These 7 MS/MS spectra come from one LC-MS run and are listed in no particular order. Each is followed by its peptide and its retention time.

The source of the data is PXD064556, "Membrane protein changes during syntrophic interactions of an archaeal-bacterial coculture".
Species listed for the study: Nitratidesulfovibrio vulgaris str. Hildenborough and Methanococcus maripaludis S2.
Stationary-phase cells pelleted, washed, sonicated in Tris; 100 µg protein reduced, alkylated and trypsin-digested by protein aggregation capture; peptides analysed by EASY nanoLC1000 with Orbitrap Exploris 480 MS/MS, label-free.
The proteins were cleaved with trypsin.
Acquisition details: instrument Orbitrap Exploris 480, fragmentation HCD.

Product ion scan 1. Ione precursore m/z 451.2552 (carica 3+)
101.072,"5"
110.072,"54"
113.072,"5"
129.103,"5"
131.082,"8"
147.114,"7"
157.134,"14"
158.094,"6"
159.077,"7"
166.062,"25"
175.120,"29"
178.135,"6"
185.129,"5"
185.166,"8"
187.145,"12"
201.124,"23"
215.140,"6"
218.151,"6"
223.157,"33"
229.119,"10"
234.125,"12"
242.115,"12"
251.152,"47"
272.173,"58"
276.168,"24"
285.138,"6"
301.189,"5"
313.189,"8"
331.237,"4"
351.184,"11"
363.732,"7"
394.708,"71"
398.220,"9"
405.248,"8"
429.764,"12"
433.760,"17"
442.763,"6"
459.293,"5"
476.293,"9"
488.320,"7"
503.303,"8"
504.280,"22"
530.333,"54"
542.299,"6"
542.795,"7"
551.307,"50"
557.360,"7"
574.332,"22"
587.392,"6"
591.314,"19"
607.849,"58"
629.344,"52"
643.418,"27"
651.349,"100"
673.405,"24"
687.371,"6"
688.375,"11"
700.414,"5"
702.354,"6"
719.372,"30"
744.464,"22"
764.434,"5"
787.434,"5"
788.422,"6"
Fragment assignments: [(101.072, "immonium Q"), (110.072, "immonium H"), (158.094, "y1-NH3"), (175.120, "y1"), (223.157, "a2"), (251.152, "b2"), (429.764, "y7++"), (488.320, "y4"), (542.299, "y9-H2O++"), (542.795, "y9-NH3++"), (551.307, "y9++"), (587.392, "y5"), (607.849, "y10++")]
Candidate: HIQDRDVSLLR - secure
Another precursor seems to contribute: GTTIAQIAK, charge 2, m/z 451.77; its peaks: y1 147.114, b2 159.077, y2 218.151, y3 331.237, y4 459.293, y5 530.333, y6 643.418, y7 744.464
RT (min): 14.9

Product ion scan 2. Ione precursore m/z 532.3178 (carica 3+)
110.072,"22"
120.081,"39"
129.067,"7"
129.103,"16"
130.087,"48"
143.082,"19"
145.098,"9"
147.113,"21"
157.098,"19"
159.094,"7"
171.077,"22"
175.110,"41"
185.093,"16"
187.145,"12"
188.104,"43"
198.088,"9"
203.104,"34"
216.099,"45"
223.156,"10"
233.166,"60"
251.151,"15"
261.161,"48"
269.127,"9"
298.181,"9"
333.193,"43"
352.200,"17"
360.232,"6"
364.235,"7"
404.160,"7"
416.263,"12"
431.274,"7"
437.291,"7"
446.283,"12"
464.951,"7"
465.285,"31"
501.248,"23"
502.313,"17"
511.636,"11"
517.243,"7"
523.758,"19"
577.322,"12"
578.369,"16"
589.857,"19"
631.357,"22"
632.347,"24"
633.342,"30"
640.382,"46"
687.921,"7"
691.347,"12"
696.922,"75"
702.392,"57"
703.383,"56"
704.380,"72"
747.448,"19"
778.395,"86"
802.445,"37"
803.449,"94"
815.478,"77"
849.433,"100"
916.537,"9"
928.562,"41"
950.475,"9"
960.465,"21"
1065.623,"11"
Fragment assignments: [(110.072, "immonium H"), (175.110, "a2"), (185.093, "b2-H2O"), (203.104, "b2"), (298.181, "b3-H2O"), (352.200, "internal TLH"), (364.235, "internal LHI"), (431.274, "y3"), (464.951, "y12+++"), (465.285, "internal LTLH"), (502.313, "y4"), (589.857, "y10++"), (631.357, "y5"), (640.382, "y11++"), (687.921, "y12-H2O++"), (696.922, "y12++"), (702.392, "y6"), (747.448, "y13++"), (815.478, "y7"), (928.562, "y8"), (1065.623, "y9")]
Candidate: TTLTLHIIAEAQKR - secure
Another precursor seems to contribute: NTASNMLWK, charge 2, m/z 532.77; its peaks: y1 147.113, b2 216.099, y2 333.193, y4 577.322, y6 778.395, y7 849.433, y8 950.475
RT (min): 23.9

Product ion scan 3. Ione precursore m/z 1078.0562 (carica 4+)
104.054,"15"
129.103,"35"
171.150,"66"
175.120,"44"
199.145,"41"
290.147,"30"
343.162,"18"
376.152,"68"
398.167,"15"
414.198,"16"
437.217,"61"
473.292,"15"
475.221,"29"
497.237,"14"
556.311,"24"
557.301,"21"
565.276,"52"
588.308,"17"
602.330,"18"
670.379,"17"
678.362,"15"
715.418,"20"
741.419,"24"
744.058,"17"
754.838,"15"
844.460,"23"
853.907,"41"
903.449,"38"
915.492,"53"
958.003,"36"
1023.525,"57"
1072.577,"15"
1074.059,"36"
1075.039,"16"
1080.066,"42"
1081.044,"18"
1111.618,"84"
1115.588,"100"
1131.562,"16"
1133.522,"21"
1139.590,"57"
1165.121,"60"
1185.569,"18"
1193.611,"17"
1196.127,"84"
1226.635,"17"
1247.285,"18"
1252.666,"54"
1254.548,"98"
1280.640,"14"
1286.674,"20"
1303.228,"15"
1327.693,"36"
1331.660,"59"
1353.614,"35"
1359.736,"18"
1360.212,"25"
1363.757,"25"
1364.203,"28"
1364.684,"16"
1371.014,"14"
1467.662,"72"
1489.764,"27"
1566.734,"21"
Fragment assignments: [(104.054, "immonium M"), (171.150, "a2"), (175.120, "y1"), (199.145, "b2"), (376.152, "internal PYD"), (473.292, "y4"), (475.221, "internal PYDV"), (556.311, "y10++"), (588.308, "internal PYDVI"), (602.330, "y5"), (678.362, "y18+++"), (715.418, "y6"), (844.460, "y7"), (853.907, "b16++"), (903.449, "b17++"), (915.492, "y8"), (1074.059, "y19++"), (1111.618, "y10"), (1131.562, "b11"), (1139.590, "y20++"), (1185.569, "b12-NH3"), (1196.127, "y21++"), (1226.635, "y11"), (1252.666, "y22++"), (1327.693, "y12"), (1331.660, "b13"), (1359.736, "y24++"), (1364.684, "b25-H2O++"), (1371.014, "y37+++"), (1489.764, "y26++")]
Candidate: VVTGTLADMKDAEPYDVIIMNNLIEHVTDPVAELEQAVR - secure
RT (min): 55.8

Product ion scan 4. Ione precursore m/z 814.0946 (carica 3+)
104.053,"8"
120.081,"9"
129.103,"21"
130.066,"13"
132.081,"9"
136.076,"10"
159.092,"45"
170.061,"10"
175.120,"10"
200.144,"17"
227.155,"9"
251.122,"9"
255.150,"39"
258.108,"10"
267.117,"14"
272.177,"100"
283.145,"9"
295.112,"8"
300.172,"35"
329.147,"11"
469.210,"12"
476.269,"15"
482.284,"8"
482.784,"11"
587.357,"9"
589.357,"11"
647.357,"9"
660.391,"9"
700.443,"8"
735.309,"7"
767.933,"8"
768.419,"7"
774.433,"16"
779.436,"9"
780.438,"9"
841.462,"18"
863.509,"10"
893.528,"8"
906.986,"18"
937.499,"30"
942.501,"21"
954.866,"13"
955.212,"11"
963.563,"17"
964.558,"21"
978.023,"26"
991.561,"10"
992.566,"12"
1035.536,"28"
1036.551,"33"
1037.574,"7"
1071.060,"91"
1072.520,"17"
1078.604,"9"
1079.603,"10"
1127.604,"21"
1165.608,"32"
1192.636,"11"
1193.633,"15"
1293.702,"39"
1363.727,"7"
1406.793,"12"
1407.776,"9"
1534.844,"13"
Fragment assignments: [(104.053, "immonium M"), (120.081, "immonium F"), (136.076, "immonium Y"), (159.092, "immonium W"), (175.120, "y1"), (258.108, "internal ADA"), (272.177, "a2"), (300.172, "b2"), (329.147, "internal ADAA"), (476.269, "y4"), (589.357, "y5"), (647.357, "y11++"), (660.391, "y6"), (767.933, "y14++"), (774.433, "y7"), (841.462, "y15++"), (906.986, "y16++"), (937.499, "y8"), (942.501, "y17++"), (978.023, "y18++"), (1035.536, "y19++"), (1071.060, "y20++"), (1127.604, "y21++"), (1165.608, "y10"), (1293.702, "y11"), (1406.793, "y12"), (1534.844, "y14")]
Candidate: WLADAAMFGAIKEVYNAIGMLR - secure
Another precursor seems to contribute: IPPETAGILAIAVNSGAYIAEIVR, charge 3, m/z 813.47; its peaks: y5 587.357, y6 700.443, b8 779.436, y7 863.509, b10 963.563, y9 991.561, y11 1192.636
RT (min): 56.5

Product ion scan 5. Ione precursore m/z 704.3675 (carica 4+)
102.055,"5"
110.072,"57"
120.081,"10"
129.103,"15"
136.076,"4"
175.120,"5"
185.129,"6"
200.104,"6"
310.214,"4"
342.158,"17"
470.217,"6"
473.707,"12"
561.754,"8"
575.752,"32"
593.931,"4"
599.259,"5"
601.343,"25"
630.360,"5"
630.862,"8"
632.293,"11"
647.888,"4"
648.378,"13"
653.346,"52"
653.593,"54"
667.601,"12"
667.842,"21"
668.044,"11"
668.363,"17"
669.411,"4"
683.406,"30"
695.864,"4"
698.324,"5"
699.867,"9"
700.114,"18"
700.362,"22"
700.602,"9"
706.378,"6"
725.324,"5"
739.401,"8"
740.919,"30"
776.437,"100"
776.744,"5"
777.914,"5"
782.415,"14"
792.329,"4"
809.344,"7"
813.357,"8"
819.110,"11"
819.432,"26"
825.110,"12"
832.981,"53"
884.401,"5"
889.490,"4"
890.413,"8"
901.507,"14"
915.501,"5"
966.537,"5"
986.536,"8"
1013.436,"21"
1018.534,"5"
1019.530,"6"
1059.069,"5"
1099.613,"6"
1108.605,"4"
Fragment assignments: [(102.055, "immonium E"), (110.072, "immonium H"), (120.081, "immonium F"), (175.120, "y1"), (185.129, "internal LA"), (310.214, "internal LVP"), (342.158, "b3"), (470.217, "b4"), (575.752, "b10++"), (599.259, "b5"), (601.343, "y16+++"), (632.293, "b11++"), (647.888, "y11++"), (653.346, "y23++++"), (653.593, "y23++++ iso1"), (667.601, "y24++++"), (669.411, "y6"), (683.406, "y12++"), (698.324, "b6"), (699.867, "precursor-H2O++++"), (700.114, "precursor-NH3++++"), (700.362, "precursor-NH3++++ iso1"), (706.378, "y19+++"), (725.324, "b13++"), (739.401, "y20+++"), (740.919, "y13++"), (776.437, "y14++"), (782.415, "y21+++"), (813.357, "b7"), (825.110, "y22+++"), (832.981, "y15++"), (884.401, "b8"), (901.507, "y16++"), (1013.436, "b9"), (1059.069, "y19++"), (1108.605, "y20++")]
Candidate: FGHQEVDAEHLADALVRQEQGLVPR - secure
RT (min): 35.0

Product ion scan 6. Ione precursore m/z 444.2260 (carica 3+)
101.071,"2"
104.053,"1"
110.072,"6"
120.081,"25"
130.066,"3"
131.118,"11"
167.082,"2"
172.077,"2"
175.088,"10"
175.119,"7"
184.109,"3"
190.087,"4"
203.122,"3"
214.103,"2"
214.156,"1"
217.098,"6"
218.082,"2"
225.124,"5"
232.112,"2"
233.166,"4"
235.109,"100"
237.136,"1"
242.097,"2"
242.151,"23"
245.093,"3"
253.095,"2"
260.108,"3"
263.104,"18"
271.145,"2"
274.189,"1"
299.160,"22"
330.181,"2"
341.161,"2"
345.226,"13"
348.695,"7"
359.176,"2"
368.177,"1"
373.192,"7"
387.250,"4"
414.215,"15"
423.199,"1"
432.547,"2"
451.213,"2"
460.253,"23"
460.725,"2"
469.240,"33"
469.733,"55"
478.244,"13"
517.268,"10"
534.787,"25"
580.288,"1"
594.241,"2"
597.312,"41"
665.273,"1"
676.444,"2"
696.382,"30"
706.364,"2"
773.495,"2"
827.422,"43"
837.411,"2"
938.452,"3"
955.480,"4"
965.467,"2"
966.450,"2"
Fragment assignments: [(101.071, "immonium Q"), (104.053, "immonium M"), (110.072, "immonium H"), (120.081, "immonium F"), (175.119, "y1"), (214.156, "internal LQ-CO"), (232.112, "internal QM-CO"), (235.109, "a2"), (237.136, "internal VH"), (242.151, "internal LQ"), (245.093, "b2-H2O"), (253.095, "internal HD"), (260.108, "internal QM"), (263.104, "b2"), (274.189, "y2"), (299.160, "y5++"), (345.226, "y3"), (348.695, "y6++"), (359.176, "internal QMV"), (368.177, "internal MVH"), (373.192, "internal LQM"), (414.215, "y7++"), (423.199, "internal VHDA"), (460.253, "y4"), (469.240, "y8-H2O++"), (469.733, "y8-NH3++"), (478.244, "y8++"), (534.787, "y9++"), (580.288, "y5-NH3"), (597.312, "y5"), (696.382, "y6"), (827.422, "y7"), (938.452, "y8-NH3"), (955.480, "y8")]
Candidate: DFLQMVHDAVR - secure
RT (min): 37.2

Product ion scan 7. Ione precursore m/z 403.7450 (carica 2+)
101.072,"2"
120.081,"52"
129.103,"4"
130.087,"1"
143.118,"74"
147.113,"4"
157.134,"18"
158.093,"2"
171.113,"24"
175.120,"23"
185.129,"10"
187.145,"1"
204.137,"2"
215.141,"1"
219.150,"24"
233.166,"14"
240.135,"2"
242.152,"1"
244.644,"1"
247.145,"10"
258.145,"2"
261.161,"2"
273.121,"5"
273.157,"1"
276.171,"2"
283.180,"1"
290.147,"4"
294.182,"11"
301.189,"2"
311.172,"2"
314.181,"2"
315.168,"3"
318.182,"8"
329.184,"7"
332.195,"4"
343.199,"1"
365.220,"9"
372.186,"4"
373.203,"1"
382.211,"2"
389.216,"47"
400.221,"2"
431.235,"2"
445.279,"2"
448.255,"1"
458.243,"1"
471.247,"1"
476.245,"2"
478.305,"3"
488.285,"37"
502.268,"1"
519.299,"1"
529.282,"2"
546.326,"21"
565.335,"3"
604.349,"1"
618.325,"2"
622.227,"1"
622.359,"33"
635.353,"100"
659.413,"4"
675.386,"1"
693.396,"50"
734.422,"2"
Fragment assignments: [(120.081, "immonium F"), (129.103, "y1-H2O"), (130.087, "y1-NH3"), (147.113, "y1"), (157.134, "a2"), (185.129, "b2"), (240.135, "internal GSI-H2O"), (242.152, "b3"), (258.145, "internal GSI"), (276.171, "y2-H2O"), (294.182, "y2"), (301.189, "a4"), (311.172, "b4-H2O"), (329.184, "b4"), (365.220, "y3"), (478.305, "y4"), (565.335, "y5"), (604.349, "y6-H2O"), (622.359, "y6"), (675.386, "y7-H2O"), (693.396, "y7")]
Candidate: IAGSIAFK - secure
Another precursor seems to contribute: AVFVVDR, charge 2, m/z 403.23; its peaks: b2 171.113, y1 175.120, y2 290.147, b3 318.182, y3 389.216, y4 488.285, y5 635.353, y6 734.422
RT (min): 19.4